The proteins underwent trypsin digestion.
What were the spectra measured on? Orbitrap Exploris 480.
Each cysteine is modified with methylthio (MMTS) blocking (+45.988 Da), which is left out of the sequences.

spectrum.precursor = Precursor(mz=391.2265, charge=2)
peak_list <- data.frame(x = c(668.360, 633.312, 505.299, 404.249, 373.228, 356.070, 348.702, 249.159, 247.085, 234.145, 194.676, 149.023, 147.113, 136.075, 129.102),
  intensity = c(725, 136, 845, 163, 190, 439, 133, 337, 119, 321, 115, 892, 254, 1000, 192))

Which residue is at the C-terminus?
Residue: lysine (K).

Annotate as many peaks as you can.
129.102 y1-H2O | 136.075 Y immonium | 147.113 y1 | 234.145 y2 | 249.159 a2 | 404.249 y4 | 505.299 y5 | 668.360 y6

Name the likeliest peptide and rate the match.
* IYTGLSK, probability 99%

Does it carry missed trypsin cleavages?
There are none.

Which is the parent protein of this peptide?
Zinc-alpha-2-glycoprotein (AZGP1, P25311), residues 33 to 39.

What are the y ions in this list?
y1, y2, y4, y5 and y6.

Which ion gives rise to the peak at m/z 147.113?
m/z 147.113 is assigned as y1, that is, the last residue (K), charge 1+.